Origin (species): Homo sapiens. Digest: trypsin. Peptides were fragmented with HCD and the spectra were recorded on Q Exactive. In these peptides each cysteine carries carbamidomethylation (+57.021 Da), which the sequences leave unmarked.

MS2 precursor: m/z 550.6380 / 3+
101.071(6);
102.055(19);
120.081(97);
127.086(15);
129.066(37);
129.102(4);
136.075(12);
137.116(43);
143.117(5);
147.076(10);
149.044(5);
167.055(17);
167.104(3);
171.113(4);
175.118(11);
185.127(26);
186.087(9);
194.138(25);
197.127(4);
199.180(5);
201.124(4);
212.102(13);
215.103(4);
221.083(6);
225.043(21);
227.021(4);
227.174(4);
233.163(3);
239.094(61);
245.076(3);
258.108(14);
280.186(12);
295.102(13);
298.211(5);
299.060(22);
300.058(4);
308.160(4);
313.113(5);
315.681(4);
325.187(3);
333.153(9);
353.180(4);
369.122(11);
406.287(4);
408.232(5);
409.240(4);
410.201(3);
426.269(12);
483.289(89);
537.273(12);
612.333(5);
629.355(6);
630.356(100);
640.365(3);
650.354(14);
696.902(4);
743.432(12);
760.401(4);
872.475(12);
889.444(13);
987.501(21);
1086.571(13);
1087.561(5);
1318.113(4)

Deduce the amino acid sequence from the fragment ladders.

The precursor sits at m/z 550.6380 with charge 3+, so the neutral mass is 1648.892 Da.

y series (read from the C-terminus; start 19.018, water plus a proton):
y1 185.127: +166.109 = R(+10.01)
y2 298.211: +113.084 = L/I
y3 426.269: +128.058 = Q
y4 483.289: +57.020 = G
y5 630.356: +147.067 = F
y6 743.432: +113.076 = L/I
y7 872.475: +129.043 = E
y8 987.501: +115.026 = D
y9 1086.571: +99.070 = V
Difference between MH+ and the last y ion: 563.33 = an unread stretch

From these steps alone: <563.33>VDELFGQLR[Label:13C(6)15N(4)]. Any L could be I.

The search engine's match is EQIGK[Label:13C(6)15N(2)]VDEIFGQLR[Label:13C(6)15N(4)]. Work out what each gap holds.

Gap 563.33 -> EQIGK[Label:13C(6)15N(2)] (563.316)
Its calculated mass is 1648.890 Da, and the precursor gives 1648.892.

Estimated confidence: 0.99
Ions assigned: 630.356 y5 | 120.081 immonium F | 483.289 y4 | 185.127 y1 | 194.138 internal GK[Label:13C(6)15N(2)] | 987.501 y8 | 102.055 a1 | 258.108 b2 | 1086.571 y9 | 889.444 b8-H2O | 743.432 y6 | 872.475 y7 | 426.269 y3 | 333.153 internal FGQ | 186.087 internal GQ | 101.071 immonium Q | 143.117 internal IG-CO | 298.211 y2 | 408.232 internal GK[Label:13C(6)15N(2)]VD | 315.681 y5^2 | 760.401 b7-H2O | 406.287 internal IGK[Label:13C(6)15N(2)]V | 215.103 internal VD | 696.902 y12^2 | 353.180 b3-H2O | 171.113 internal IG | 409.240 y3-NH3 | 640.365 y11^2 | 410.201 b4-H2O | 245.076 internal DE